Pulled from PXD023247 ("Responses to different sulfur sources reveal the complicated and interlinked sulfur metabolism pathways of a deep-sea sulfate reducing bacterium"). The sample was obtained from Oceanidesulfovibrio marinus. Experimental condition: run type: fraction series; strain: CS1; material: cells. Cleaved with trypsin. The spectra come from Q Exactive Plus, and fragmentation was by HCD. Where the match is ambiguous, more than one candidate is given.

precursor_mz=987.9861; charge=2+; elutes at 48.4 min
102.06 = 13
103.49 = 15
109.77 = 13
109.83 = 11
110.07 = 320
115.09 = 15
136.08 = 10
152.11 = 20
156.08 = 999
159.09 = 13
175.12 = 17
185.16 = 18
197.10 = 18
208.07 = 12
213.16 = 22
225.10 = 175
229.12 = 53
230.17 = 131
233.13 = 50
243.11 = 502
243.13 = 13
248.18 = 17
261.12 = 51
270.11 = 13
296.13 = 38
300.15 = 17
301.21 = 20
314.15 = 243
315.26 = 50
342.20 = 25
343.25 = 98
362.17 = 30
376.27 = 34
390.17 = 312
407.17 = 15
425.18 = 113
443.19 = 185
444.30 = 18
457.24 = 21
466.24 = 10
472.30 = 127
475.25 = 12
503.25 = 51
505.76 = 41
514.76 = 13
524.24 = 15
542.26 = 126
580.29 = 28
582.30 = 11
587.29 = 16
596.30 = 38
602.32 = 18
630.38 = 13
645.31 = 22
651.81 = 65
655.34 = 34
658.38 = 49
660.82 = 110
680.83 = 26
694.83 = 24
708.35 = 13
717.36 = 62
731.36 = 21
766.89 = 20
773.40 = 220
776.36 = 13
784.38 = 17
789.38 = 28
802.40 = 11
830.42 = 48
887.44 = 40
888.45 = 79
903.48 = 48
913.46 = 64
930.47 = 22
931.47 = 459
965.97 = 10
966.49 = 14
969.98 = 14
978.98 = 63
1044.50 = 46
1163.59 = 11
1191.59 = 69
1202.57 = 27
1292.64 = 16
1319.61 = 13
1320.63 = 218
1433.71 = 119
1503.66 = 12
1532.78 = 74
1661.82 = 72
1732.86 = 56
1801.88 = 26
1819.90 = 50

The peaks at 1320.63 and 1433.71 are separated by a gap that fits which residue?
Peak-to-peak difference 113.08; matches leucine or isoleucine (L/I), residue mass 113.08.

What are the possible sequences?
(tmt)-IEWDGTPYEIVEASH
Reliability: 0.99

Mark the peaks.
102.06 → immonium E
110.07 → immonium H
136.08 → immonium Y
156.08 → y1
159.09 → immonium W
185.16 → int. IV-CO
213.16 → int. IV
225.10 → y2-H2O
229.12 → int. VE
230.17 → whole tag
233.13 → int. PY-CO
243.11 → y2
243.13 → int. EI
261.12 → int. PY
296.13 → y3-H2O
300.15 → int. VEA
314.15 → y3
315.26 → a1
342.20 → int. EIV
343.25 → b1
362.17 → int. TPY
390.17 → int. PYE
425.18 → y4-H2O
443.19 → y4
444.30 → a2
472.30 → b2
503.25 → int. PYEI
524.24 → y5-H2O
542.26 → y5
602.32 → int. PYEIV
630.38 → a3
655.34 → y6
658.38 → b3
731.36 → int. PYEIVE
773.40 → b4
784.38 → y7
830.42 → b5
903.48 → a6
913.46 → b6-H2O
931.47 → b6
978.98 → prec-H2O 2+
1044.50 → y9
1163.59 → a8
1191.59 → b8
1202.57 → y11
1292.64 → a9
1320.63 → b9
1433.71 → b10
1503.66 → y13
1532.78 → b11
1661.82 → b12
1732.86 → b13
1801.88 → b14-H2O
1819.90 → b14

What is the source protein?
Elongation factor P (efp, A0A6P1ZJR4), residues 13 to 27.

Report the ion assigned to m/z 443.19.
The ion at m/z 443.19 is y4, corresponding to the last 4 residues (EASH), charge 1+.